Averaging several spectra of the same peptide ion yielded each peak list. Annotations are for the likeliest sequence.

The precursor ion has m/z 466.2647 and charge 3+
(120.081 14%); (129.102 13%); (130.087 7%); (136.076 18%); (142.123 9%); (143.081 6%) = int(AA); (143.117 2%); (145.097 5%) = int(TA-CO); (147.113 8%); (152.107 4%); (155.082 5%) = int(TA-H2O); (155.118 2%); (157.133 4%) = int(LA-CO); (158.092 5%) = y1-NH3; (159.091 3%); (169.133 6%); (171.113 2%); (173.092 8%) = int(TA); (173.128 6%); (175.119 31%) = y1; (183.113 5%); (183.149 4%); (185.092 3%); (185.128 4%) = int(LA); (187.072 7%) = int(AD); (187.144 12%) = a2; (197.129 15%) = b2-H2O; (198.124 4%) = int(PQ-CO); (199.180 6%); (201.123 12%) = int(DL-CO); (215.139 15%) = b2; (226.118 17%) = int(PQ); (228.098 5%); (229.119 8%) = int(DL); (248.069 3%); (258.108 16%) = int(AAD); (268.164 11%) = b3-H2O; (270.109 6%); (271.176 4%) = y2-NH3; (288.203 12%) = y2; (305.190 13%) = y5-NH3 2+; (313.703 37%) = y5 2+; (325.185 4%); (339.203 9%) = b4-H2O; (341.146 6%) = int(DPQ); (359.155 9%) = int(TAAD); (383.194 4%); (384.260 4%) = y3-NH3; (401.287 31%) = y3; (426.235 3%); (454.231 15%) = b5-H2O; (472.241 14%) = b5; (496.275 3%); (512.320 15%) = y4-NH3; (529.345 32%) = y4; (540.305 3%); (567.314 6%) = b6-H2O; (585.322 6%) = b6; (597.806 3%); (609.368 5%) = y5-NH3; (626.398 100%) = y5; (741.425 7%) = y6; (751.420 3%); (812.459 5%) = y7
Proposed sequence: LTAADLADPQLLR
Estimated confidence: secure
Modifications: none; Chemical formula: C61H105N17O20; Calculated mass: 1395.7722 Da; Explained intensity: 77%; Cleavages seen: 9 of 12; Protein: N-succinylarginine dihydrolase (astB, P76216)

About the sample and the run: The material is from Escherichia coli. Ions fragmented via HCD.